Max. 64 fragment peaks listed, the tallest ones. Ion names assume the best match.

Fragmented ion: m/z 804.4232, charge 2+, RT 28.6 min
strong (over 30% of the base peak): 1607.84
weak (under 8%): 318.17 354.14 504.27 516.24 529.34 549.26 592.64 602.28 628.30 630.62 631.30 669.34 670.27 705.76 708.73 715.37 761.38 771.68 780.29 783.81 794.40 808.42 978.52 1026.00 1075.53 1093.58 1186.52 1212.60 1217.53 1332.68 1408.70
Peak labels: 808.42 = y8; 978.52 = y10; 669.34 = y13²⁺; 1408.70 = y14; 1075.53 = b11; 1332.68 = b14; 1607.84 = p
Rank 1: KAAPFDGLSTSGSITR (good)
PTMs: none | Error: +0.2 ppm | Cleavages seen: 6 of 15 | Protein: Uncharacterized protein (Fjoh_0539, A5FMK1) | Protein positions: 130-145 | Species: Flavobacterium johnsoniae | Stretches of unproven order: K1-A2, P4-D6, G7-L8, S9-S11, G12-I14, T15-R16

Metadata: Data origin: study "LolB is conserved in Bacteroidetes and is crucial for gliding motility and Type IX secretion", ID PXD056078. Origin (species): Flavobacterium johnsoniae. Proteins were digested with trypsin. Source instrument: timsTOF Pro.